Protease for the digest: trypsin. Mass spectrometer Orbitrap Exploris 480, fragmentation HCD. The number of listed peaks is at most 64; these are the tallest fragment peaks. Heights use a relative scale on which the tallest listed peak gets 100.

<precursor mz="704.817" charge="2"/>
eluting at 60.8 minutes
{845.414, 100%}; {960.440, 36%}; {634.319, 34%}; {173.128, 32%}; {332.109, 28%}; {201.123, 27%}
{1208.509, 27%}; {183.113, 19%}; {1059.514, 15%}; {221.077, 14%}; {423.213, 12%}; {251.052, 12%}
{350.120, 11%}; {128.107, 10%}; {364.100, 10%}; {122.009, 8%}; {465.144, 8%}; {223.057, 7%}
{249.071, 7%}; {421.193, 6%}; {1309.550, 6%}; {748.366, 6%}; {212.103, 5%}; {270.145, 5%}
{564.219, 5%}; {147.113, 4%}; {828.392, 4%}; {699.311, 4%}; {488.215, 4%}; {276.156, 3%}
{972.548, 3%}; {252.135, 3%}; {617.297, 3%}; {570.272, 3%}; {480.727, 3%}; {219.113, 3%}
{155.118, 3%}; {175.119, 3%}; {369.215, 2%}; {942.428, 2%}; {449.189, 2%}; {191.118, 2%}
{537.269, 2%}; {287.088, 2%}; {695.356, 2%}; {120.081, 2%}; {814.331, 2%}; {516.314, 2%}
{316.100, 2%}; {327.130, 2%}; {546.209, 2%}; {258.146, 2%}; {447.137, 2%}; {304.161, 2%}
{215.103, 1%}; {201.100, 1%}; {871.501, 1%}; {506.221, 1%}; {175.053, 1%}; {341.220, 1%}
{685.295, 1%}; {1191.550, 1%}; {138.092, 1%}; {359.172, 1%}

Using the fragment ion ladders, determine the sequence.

Precursor m/z = 704.817, charge = 2+, neutral mass = 1407.619 Da.

y fragments, read from the C-terminus, starting with one water and one proton (19.018):
y1 147.113: +128.095 = K
y2 276.156: +129.043 = E
y4 537.269: +261.113 = a gap that fits F + N (order open)
y5 634.319: +97.050 = P
y6 748.366: +114.047 = N
y7 845.414: +97.048 = P
y8 960.440: +115.026 = D
y9 1059.514: +99.074 = V
y10 1208.509: +148.995 = C(+45.99)
y11 1309.550: +101.041 = T
From: last y ion; to: whole peptide (MH+); difference: 99.08 = V

b ladder, read from the N-terminal end, beginning with a proton (1.007):
b2 201.123: +200.116 = a gap that fits L/I + S, or T + V (order open)
b3 350.120: +148.997 = C(+45.99)
b4 449.189: +99.069 = V
b5 564.219: +115.030 = D

Combined: VTC(+45.99)VDPNP[261.113]EK. These steps give only the mass of each gap.

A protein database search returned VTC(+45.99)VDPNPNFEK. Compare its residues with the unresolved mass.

- NF: calculated 261.111, observed 261.113
The peptide's calculated mass is 1407.616 Da.

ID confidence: near certain
Peak assignments:
120.081  immonium F
147.113  y1
173.128  a2
183.113  b2-H2O
201.123  b2
212.103  internal-PN
215.103  internal-VD
221.077  internal-C(+45.99)V-CO
223.057  internal-TC(+45.99)-CO
249.071  internal-C(+45.99)V
251.052  internal-TC(+45.99)
258.146  y2-H2O
276.156  y2
327.130  internal-DPN
332.109  b3-H2O
350.120  b3
359.172  internal-PNF
364.100  internal-C(+45.99)VD
421.193  a4
423.213  y7²⁺
449.189  b4
465.144  internal-TC(+45.99)VD
480.727  y8²⁺
488.215  internal-PNFE
537.269  y4
546.209  b5-H2O
564.219  b5
570.272  internal-PNPNF
617.297  y5-NH3
634.319  y5
699.311  internal-PNPNFE
748.366  y6
828.392  y7-NH3
845.414  y7
942.428  y8-H2O
960.440  y8
1059.514  y9
1208.509  y10
1309.550  y11